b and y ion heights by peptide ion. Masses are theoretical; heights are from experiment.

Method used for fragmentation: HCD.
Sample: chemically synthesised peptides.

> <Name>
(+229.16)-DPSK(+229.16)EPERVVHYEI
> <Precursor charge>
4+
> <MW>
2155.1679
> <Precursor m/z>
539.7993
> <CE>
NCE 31
#M/Z	abundance	Annotation
132.1019	40	y1
261.1445	20	y2
345.1971	100	b1
424.2078	20	y3
443.7736	10	b4²⁺
508.2949	150	b5²⁺
532.6434	100	b10³⁺
571.3036	40	y9²⁺
572.3157	20	y12³⁺
578.3297	1000	b11³⁺
604.6666	70	y13³⁺
621.3425	20	b7²⁺
632.6842	210	b12³⁺
675.6984	190	b13³⁺
798.4615	20	b10²⁺
866.9910	30	b11²⁺
$$$$

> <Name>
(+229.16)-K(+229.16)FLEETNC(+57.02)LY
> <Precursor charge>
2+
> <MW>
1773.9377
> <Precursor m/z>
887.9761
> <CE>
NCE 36
#M/Z	abundance	Annotation
182.0812	50	y1
295.1652	60	y2
455.1959	20	y3
553.3365	630	b5²⁺
587.4281	240	b1
603.8604	480	b6²⁺
660.8818	1000	b7²⁺
734.4965	150	b2
740.8972	420	b8²⁺
797.4392	50	b9²⁺
847.5806	140	b3
976.6232	240	b4
1105.6658	270	b5
1206.7135	120	b6
1320.7563	270	b7
1480.7870	30	b8
$$$$

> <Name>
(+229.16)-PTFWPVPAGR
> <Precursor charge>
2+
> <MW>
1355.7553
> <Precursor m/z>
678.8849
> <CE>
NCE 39
#M/Z	abundance	Annotation
175.1190	1000	y1
232.1404	40	y2
303.1775	30	y3
400.2303	350	y4
428.2707	230	b2
499.2987	20	y5
575.3391	480	b3
596.3515	550	y6
761.4184	520	b4
782.4308	200	y7
858.4711	80	b5
957.5396	200	b6
1030.5469	120	y9
$$$$

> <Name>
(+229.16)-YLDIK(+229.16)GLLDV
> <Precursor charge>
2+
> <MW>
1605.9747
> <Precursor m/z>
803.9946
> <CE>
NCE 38
#M/Z	abundance	Annotation
233.1132	40	y2
393.2336	330	b1
506.3176	120	b2
546.3469	200	b5²⁺
574.8576	290	b6²⁺
621.3445	820	b3
631.3997	510	b7²⁺
687.9417	330	b8²⁺
734.4286	160	b4
745.4551	1000	b9²⁺
873.5607	150	y6
986.6448	260	y7
1101.6716	80	y8
1214.7557	100	y9
$$$$

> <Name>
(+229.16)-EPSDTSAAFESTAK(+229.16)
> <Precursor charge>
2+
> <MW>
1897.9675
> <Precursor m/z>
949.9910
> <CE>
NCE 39
#M/Z	abundance	Annotation
359.2128	1000	b1
376.2757	390	y1
447.3128	240	y2
456.2656	50	b2
543.2976	50	b3
548.3605	150	y3
635.3926	330	y4
658.3245	460	b4
759.3722	60	b5
764.4351	170	y5
770.8882	30	y13²⁺
846.4042	100	b6
911.5035	180	y6
917.4413	140	b7
982.5406	150	y7
988.4785	160	b8
1053.5778	90	y8
1135.5469	70	b9
1140.6099	60	y9
1241.6575	130	y10
1264.5895	70	b10
1351.6215	20	b11
1356.6844	30	y11
1443.7164	20	y12
1452.6692	20	b12
1523.7063	20	b13
1540.7693	160	y13
$$$$

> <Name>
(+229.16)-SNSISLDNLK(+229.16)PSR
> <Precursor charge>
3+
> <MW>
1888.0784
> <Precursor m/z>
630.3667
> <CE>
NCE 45
#M/Z	abundance	Annotation
175.1190	600	y1
262.1510	60	y2
317.2022	250	b1
358.7345	30	y4²⁺
359.2037	520	y3
415.2765	40	y5²⁺
431.2452	370	b2
472.2979	380	y6²⁺
518.2772	1000	b3
529.8114	20	y7²⁺
629.8694	30	y9²⁺
631.3613	420	b4
686.4115	20	y10²⁺
716.4617	110	y4
718.3933	420	b5
765.9482	20	b10²⁺
829.5457	40	y5
831.4774	60	b6
857.9906	30	b12²⁺
943.5886	210	y6
946.5043	330	b7
1058.6156	100	y7
1060.5472	180	b8
1171.6996	60	y8
1173.6312	70	b9
1258.7317	180	y9
1371.8157	30	y10
1458.8478	20	y11
$$$$

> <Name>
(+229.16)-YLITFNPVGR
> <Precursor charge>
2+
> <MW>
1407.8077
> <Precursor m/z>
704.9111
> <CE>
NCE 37
#M/Z	abundance	Annotation
175.1190	430	y1
232.1404	140	y2
331.2088	20	y3
393.2336	1000	b1
428.2616	410	y4
506.3176	940	b2
542.3045	150	y5
619.4017	730	b3
689.3729	250	y6
720.4493	730	b4
790.4206	690	y7
867.5178	440	b5
903.5047	660	y8
981.5607	980	b6
1016.5887	830	y9
1078.6134	30	b7
1177.6819	40	b8
1234.7034	140	b9
$$$$

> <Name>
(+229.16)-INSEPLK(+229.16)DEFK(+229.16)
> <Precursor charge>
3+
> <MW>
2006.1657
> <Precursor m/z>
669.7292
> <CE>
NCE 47
#M/Z	abundance	Annotation
343.2543	1000	b1
376.2757	830	y1
457.2972	800	b2
523.3442	480	y2
544.3292	550	b3
562.8394	50	y5²⁺
652.3867	410	y3
667.9078	130	y7²⁺
673.3718	660	b4
678.4004	70	b8²⁺
767.4137	280	y4
770.4246	120	b5
883.5087	90	b6
$$$$

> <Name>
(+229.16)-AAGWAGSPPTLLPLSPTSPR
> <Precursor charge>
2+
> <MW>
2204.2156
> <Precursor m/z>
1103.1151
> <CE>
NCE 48
#M/Z	abundance	Annotation
175.1190	200	y1
272.1717	220	y2
301.2073	970	b1
359.2037	90	y3
372.2444	660	b2
429.2659	1000	b3
460.2514	40	y4
557.3042	160	y5
615.3452	430	b4
644.3362	60	y6
686.3823	250	b5
743.4038	240	b6
757.4203	20	y7
830.4358	220	b7
854.4730	160	y8
967.5571	30	y9
1080.6411	20	y10
1125.5890	20	b10
1181.6888	10	y11
1278.7416	30	y12
1375.7944	40	y13
1519.8479	10	y15
$$$$